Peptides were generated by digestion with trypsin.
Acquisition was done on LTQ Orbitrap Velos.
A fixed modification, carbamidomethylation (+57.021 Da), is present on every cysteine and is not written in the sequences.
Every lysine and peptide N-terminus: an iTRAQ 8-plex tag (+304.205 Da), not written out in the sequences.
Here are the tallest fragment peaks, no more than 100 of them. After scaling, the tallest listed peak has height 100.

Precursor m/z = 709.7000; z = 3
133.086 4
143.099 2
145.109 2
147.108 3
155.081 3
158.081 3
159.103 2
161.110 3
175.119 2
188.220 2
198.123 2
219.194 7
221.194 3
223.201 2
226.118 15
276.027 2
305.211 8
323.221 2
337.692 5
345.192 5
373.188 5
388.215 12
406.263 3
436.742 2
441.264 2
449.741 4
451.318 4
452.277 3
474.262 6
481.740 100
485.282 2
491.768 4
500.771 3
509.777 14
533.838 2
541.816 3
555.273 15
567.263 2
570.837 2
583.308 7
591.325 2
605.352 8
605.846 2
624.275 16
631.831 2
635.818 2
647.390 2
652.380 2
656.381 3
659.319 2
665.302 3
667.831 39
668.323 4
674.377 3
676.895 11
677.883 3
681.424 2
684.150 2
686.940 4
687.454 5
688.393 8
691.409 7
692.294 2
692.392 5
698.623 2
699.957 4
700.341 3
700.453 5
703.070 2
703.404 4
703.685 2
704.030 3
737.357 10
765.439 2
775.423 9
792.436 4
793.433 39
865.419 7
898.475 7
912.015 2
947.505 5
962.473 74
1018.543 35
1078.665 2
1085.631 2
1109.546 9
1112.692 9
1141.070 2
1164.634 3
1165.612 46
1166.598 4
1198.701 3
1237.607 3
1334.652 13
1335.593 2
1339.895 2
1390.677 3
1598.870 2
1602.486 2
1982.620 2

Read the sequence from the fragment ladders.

For precursor m/z 709.7000 and charge 3+: neutral mass 2126.078 Da.

y series, read from the C-terminus, starting from water plus a proton (19.018):
y1 175.119: +156.101 = R
y? 567.263: +392.144 = a gap, not read here
y? 624.275: +57.012 = G
y? 737.357: +113.082 = L/I
y? 865.419: +128.062 = Q
y? 962.473: +97.054 = P
y? 1109.546: +147.073 = F
y? 1237.607: +128.061 = a mass that would fit Q, or A + G
y? 1334.652: +97.045 = P
The gap from the last y ion to the whole peptide (MH+) is 792.43, which corresponds to a gap, not read here

From a start of one proton (1.007), the b ions read from the N-terminal end:
b1 406.263: +405.256 = T with the terminal +304.21
b3 605.352: +199.089 = a mass that would fit A + Q
b4 692.392: +87.040 = S
b5 793.433: +101.041 = T
b7 947.505: +154.072 = a mass that would fit G + P
b8 1018.543: +71.038 = A
b9 1165.612: +147.069 = F

Given the precursor mass, the b ion at 947.505 and the y ion at 1237.607 break bonds that are 57.02 apart: G

So far the sequence reads T(199.089 Da)STPGAFPQLG(392.144 Da)R, with masses in place of the unread parts. Leu and Ile weigh the same, so both are written L.

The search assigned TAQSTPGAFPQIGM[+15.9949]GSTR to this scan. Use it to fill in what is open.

199.089 Da is AQ, whose residues add up to 199.096.
392.144 Da is M[+15.9949]GST, whose residues add up to 392.137.
The peptide's calculated mass is 2126.073 Da.

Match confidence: 0.99
Peak labels: 481.740 is y9++, 962.473 is y9, 1165.612 is b9, 793.433 is b5, 667.831 is y13++, 1018.543 is b8, 624.275 is y6, 226.118 is int(PQ), 555.273 is y10++, 1334.652 is y13, 737.357 is y7, 1109.546 is y10, 775.423 is b5-H2O, 305.211 is cleaved tag, 605.352 is b3, 898.475 is y9-CH4SO, 865.419 is y8, 947.505 is b7, 692.392 is b4, 373.188 is int(FPQ), 345.192 is y3-H2O, 449.741 is y9-CH4SO++, 704.030 is parent-NH3+++, 406.263 is b1, 155.081 is int(PG), 1237.607 is y12, 674.377 is b4-H2O, 703.685 is parent-H2O+++, 567.263 is y5, 175.119 is y1, 659.319 is y13-NH3++, 198.123 is int(PQ-CO), 765.439 is a5